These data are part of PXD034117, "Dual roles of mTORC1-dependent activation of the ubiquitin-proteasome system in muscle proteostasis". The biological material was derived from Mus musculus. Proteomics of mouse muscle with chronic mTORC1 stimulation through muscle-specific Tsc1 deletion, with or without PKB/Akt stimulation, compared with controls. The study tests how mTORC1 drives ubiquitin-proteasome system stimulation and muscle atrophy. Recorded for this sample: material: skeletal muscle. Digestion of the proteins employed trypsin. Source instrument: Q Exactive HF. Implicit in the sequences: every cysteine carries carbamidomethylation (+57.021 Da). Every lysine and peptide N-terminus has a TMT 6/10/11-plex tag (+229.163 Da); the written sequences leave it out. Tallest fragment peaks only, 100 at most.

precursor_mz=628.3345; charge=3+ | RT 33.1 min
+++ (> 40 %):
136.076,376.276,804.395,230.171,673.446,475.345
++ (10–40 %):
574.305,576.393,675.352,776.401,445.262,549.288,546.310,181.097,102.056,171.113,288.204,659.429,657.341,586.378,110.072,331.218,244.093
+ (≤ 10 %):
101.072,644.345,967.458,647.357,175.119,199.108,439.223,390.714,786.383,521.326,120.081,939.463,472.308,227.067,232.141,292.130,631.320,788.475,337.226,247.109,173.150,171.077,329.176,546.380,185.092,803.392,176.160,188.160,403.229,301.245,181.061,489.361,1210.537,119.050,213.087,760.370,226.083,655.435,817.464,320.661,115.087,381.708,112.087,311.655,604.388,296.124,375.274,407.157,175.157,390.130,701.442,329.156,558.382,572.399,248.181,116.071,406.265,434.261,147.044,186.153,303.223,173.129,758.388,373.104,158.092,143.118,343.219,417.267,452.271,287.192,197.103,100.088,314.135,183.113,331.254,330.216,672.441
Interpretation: TNETEYQDPTVK (0.99)
Formula: C76[13C]8H133N17[15N]2O29
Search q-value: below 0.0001
Taxon: Mus musculus
Measured neutral mass: 1881.982 Da
Peak assignments:
immonium Q 101.072
immonium E 102.056
immonium Y 136.076
PT-CO internal 171.113
PT-H2O internal 181.097
DP-CO internal 185.092
PT internal 199.108
DP internal 213.087
NE-H2O internal 226.083
intact tag 230.171
NE internal 244.093
YQ internal 292.130
DPT-H2O internal 296.124
a1 303.223
DPT internal 314.135
b1 331.218
y4^2 337.226
y1 376.276
YQD internal 407.157
a2 417.267
b2 445.262
y2 475.345
a3 546.310
y3-H2O 558.382
b3 574.305
y3 576.393
a4 647.357
y4-H2O 655.435
b4-H2O 657.341
y4 673.446
b4 675.352
a5 776.401
b5-H2O 786.383
y5 788.475
b5 804.395
a6 939.463
b6 967.458
b8 1210.537